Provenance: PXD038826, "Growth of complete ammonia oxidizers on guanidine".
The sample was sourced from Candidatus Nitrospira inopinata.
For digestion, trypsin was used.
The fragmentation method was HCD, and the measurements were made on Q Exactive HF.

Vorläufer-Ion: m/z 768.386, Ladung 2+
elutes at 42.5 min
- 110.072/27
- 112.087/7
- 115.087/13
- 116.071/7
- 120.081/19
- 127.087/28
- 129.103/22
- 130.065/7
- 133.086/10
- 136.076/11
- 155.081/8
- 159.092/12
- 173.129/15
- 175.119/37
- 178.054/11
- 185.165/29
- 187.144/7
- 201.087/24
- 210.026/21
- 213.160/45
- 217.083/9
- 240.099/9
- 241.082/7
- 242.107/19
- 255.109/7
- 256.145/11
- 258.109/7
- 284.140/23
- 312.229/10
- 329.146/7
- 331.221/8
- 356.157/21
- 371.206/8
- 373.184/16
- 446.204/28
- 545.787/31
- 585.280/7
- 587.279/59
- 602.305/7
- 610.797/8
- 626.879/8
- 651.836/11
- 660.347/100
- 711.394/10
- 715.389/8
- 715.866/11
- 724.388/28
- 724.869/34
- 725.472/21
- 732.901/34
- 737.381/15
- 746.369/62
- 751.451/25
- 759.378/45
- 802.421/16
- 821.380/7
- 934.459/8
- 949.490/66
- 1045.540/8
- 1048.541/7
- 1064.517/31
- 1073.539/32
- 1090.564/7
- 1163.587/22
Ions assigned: 446.204 (y4), 602.305 (y5 +R), 715.389 (y6 +L), 802.421 (y7 +S), 949.490 (y8 +F), 1064.517 (y9 +D), 1163.587 (y10 +V), 660.347 (y11²⁺ +R), 217.083 (b2 +TD), 373.184 (b3 +R), 587.279 (b5 +VD), 821.380 (b7 +FS), 934.459 (b8 +L), 1090.564 (b9 +R), 545.787 (b9²⁺), 715.866 (b12²⁺ +PWG), 585.280 (y5-NH3), 651.836 (y11-NH3²⁺), 356.157 (b3-NH3), 1073.539 (b9-NH3), 759.378 (parent-H2O²⁺), 256.145 (int(PW-CO)), 284.140 (int(PW)), 371.206 (int(DRV)), 112.087 (immonium R-NH3), 120.081 (immonium F), 159.092 (immonium W)
Hits:
1. TDRVDFSLRPWGS	0.99
Modifications: none; Chemical formula: C68H102N20O21; Calculated monoisotopic mass: 1534.7528 Da; Bond coverage: 9 of 12; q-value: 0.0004; Protein: Outer membrane protein assembly factor BamE domain-containing protein (NITINOP_0862, A0A0S4KR56); Protein's organism: Candidatus Nitrospira; Precursor neutral mass: 1534.757 Da; Stretches of unproven order: T1-D2, P10-G12